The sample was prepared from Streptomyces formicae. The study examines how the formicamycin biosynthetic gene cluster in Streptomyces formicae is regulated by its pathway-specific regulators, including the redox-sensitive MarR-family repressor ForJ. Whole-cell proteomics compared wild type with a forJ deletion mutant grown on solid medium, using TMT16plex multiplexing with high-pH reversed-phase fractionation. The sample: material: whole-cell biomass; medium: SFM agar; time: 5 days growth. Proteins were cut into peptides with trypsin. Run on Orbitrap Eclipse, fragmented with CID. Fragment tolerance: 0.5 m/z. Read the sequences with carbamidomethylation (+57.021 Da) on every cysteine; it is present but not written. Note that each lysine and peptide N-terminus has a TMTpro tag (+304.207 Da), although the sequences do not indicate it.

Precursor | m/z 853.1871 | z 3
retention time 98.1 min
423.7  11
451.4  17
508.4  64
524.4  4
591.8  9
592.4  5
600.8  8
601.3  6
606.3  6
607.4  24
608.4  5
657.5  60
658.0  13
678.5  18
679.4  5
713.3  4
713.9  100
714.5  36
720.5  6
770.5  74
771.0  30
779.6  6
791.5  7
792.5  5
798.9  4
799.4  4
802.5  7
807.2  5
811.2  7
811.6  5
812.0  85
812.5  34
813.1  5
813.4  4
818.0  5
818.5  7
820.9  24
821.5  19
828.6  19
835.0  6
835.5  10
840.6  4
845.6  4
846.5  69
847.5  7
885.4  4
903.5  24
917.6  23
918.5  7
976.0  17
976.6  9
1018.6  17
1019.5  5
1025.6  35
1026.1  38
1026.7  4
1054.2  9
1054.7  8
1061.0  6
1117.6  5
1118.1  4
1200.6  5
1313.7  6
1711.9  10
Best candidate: VSDPVTPSLILITAPAAVGK
P(correct): 99%
Mods: only the fixed ones | Chemical formula: C105[13C]14H203N23[15N]4O33 | Theoretical neutral mass: 2556.5388 Da | Mass error: +0.3 ppm | Matched intensity: 67% | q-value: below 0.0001 | Protein match: Uncharacterized protein (KY5_4213, A0A291QBZ8) | Taxon: Streptomyces formicae | Neutral mass: 2556.539 Da | Order not fixed by the main ion series: V1-D3, P4-V5, S8-L9, P15-A16
Fragment assignments: y6^2 423.7, y1 451.4, y2 508.4, b3 606.3, y3 607.4, y3 isotope 608.4, b10^2 657.5, y4 678.5, b11^2 713.9, b12^2 770.5, y13^2 779.6, b5 802.5, b13-H2O^2 812.0, b13^2 820.9, y6 846.5, b6 903.5, y7 917.6, y7 isotope 918.5, b17^2 976.0, y8 1018.6, y8 isotope 1019.5, b18^2 1026.1, b19^2 1054.2, b9 1200.6, b10 1313.7, b14 1711.9